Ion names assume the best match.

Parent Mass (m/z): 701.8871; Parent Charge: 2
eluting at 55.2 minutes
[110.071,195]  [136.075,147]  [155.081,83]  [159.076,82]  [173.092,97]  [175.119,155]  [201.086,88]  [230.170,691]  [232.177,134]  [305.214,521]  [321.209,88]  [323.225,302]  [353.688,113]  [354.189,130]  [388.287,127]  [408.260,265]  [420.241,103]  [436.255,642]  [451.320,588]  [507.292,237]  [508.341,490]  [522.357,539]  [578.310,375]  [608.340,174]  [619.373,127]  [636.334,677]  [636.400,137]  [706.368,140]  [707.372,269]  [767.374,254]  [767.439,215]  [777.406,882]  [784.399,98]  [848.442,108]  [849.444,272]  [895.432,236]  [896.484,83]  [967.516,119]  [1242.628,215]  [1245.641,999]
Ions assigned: 451.32 y1, 508.34 y2, 636.40 y3, 767.44 y4, 896.48 y5, 967.52 y6, 436.26 b1, 507.29 b2, 636.33 b3, 767.37 b4, 895.43 b5, 619.37 y3-NH3, 408.26 a1, 608.34 a3, 305.21 cleaved tag
Shortlist:
1. (tmtpro)-MAEMQGK(tmtpro) (prob. 99%)
PTMs: a TMTpro tag on the N-terminus and a TMTpro tag on K7; Error: -0.6 ppm; Backbone bonds with an ion: 6 of 6; Neutral mass: 1401.760 Da

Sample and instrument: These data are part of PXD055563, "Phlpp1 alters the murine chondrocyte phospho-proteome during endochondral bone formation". Sample from Mus musculus. Sample conditions: material: chondrocytes; extract: total protein (unenriched); fraction: 07. Cleaved with trypsin. Instrument for these spectra: Orbitrap Fusion Lumos.